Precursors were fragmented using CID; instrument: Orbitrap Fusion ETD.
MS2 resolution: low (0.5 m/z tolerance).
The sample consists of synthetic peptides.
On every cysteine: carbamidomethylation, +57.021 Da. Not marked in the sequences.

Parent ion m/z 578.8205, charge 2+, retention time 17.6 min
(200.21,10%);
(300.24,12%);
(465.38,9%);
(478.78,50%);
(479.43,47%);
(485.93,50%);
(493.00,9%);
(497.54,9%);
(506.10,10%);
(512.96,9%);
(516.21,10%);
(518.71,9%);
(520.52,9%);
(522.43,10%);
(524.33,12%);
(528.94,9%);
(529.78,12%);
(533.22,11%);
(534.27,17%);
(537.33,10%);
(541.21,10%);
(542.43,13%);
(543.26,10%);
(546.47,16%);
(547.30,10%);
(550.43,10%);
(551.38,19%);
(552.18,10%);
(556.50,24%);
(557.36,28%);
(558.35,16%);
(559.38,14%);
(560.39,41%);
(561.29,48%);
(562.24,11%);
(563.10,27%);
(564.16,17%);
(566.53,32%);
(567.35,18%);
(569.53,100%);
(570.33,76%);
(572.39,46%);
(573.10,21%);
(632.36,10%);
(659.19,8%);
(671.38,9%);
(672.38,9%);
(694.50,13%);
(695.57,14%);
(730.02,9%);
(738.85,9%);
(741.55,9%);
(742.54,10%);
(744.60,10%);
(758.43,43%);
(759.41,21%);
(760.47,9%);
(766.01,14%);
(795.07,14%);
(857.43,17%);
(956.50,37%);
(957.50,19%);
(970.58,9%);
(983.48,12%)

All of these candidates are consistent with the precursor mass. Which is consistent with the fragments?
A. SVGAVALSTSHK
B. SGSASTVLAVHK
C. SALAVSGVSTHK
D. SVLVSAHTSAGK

The answer is D, SVLVSAHTSAGK.

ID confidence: 0.85
Competing matches: RQLSSTSPLAP 0.05
Fragment ions, taking the likeliest candidate:
671.38: y7
758.43: y8
857.43: y9
970.58: y10
485.93: y10++
300.24: b3
557.36: b6
694.50: b7
569.53: precursor-H2O++
759.41: y8 M+1